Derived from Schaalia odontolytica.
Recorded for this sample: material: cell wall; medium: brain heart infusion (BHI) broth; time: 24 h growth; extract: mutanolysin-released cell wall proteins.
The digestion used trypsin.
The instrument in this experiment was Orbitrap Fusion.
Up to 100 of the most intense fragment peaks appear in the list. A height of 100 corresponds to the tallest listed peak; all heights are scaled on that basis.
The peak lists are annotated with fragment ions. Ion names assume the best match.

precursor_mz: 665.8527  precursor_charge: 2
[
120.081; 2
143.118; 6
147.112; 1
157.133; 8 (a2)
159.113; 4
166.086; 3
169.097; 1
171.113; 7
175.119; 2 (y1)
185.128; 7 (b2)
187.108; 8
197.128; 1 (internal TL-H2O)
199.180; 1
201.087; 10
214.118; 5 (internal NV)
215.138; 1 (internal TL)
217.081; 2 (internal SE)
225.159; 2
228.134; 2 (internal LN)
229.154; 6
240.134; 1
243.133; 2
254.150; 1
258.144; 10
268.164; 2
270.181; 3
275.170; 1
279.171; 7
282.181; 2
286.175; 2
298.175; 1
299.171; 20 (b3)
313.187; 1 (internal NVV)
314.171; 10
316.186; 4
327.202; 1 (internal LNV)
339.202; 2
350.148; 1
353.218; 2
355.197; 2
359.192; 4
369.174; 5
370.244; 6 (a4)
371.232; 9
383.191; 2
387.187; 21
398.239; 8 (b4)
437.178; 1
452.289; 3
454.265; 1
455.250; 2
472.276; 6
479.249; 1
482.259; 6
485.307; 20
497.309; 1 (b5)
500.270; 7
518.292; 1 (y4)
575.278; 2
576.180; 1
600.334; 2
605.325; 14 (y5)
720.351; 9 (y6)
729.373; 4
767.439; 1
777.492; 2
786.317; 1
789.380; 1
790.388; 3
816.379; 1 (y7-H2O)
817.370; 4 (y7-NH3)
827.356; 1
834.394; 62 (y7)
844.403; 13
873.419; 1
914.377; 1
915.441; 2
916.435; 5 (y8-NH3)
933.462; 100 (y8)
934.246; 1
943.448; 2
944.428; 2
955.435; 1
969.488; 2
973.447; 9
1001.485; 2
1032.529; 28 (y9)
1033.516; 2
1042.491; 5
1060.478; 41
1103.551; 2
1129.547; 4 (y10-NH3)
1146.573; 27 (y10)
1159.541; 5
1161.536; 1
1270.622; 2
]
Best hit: ALNVVNDSETLR
Confidence in the match: 99%
Alternative assignments: none found
Mods: none; Matched intensity: 51%; Protein: Collagen-binding protein (APY09_01955, A0A0V8RYL5); Species: Schaalia odontolytica; Measured neutral mass: 1329.691 Da; Cleavage: one end was not made by the enzyme; Order not shown by the fragments: A1-L2, E9-L11